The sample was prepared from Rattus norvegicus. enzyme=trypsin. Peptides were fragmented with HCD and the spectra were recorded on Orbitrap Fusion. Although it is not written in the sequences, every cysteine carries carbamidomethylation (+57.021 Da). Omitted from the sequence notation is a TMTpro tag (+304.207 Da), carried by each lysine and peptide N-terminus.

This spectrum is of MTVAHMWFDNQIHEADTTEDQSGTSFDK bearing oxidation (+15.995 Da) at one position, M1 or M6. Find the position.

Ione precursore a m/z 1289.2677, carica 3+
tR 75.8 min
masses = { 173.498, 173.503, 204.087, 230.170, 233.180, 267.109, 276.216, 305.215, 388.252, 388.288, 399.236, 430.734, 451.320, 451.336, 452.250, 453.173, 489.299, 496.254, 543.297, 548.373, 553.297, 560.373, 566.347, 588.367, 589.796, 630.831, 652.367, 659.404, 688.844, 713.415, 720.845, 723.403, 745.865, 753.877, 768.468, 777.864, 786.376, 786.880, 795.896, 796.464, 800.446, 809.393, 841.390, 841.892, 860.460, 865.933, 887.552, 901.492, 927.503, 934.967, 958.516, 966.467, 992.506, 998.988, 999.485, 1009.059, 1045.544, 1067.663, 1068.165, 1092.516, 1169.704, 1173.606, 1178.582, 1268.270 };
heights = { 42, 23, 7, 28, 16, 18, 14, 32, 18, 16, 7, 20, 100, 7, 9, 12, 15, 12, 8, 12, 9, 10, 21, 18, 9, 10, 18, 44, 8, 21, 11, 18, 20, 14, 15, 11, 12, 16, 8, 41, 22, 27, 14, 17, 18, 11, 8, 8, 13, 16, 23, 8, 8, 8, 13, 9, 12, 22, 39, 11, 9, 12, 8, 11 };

Modified at M1: M[Oxidation]TVAHMWFDNQIHEADTTEDQSGTSFDK. A modification at M1 accounts for b_5++ at 430.734, b_4 at 723.403 and b_5 at 860.460, whereas one at M6 does not.

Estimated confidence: 0.99
Fragment ions: 451.320 (y_1), 566.347 (y_2), 713.415 (y_3), 800.446 (y_4), 901.492 (y_5), 958.516 (y_6), 1045.544 (y_7), 1173.606 (y_8), 452.250 (b_1), 553.297 (b_2), 652.367 (b_3), 723.403 (b_4), 860.460 (b_5), 430.734 (b_5++), 496.254 (b_6++), 841.390 (b_11++), 966.467 (b_13++), 489.299 (b_2-CH4SO), 588.367 (b_3-CH4SO), 659.404 (b_4-CH4SO), 796.464 (b_5-CH4SO), 927.503 (b_6-CH4SO), 453.173 (internal-HEAD), 305.215 (whole tag), 841.892 (b_11++ M+1)